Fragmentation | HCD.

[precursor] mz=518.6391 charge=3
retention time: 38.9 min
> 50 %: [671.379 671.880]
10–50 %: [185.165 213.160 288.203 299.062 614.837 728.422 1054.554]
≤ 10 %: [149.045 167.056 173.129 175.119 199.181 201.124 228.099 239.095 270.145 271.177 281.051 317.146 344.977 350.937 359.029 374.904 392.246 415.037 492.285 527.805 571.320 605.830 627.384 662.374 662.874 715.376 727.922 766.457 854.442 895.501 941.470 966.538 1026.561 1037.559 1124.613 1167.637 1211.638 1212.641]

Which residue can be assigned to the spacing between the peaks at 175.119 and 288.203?
The step is 113.084; leucine or isoleucine (L/I) has residue mass 113.084 and matches it.

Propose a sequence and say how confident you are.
{"VIISSAAERPLEIR": 0.99}

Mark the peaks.
175.119 [y_1] | 288.203 [y_2] | 627.384 [y_5] | 392.246 [y_6^2] | 492.285 [y_8^2] | 527.805 [y_9^2] | 571.320 [y_10^2] | 614.837 [y_11^2] | 671.379 [y_12^2] | 727.922 [y_13^2] | 213.160 [b_2] | 271.177 [y_2-17] | 766.457 [y_6-17] | 895.501 [y_7-17] | 966.538 [y_8-17] | 1124.613 [y_10-17] | 1211.638 [y_11-17] | 605.830 [y_11-18^2] | 662.374 [y_12-18^2] | 185.165 [a_2] | 173.129 [int(IS-28)] | 201.124 [int(IS)] | 317.146 [int(SSAA)] | 662.874 [y_12-18^2 13C] | 671.880 [y_12^2 13C] | 728.422 [y_13^2 13C] | 1212.641 [y_11-17 13C]

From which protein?
Ribonuclease P protein subunit p30 (RPP30, P78346), residues 185 to 198.

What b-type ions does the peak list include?
b2.

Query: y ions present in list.
y1, y2, y5, y6, y8, y9, y10, y11, y12 and y13.

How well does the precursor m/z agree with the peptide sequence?
Since the calculated m/z is 518.6385, the error works out to +1.1 ppm.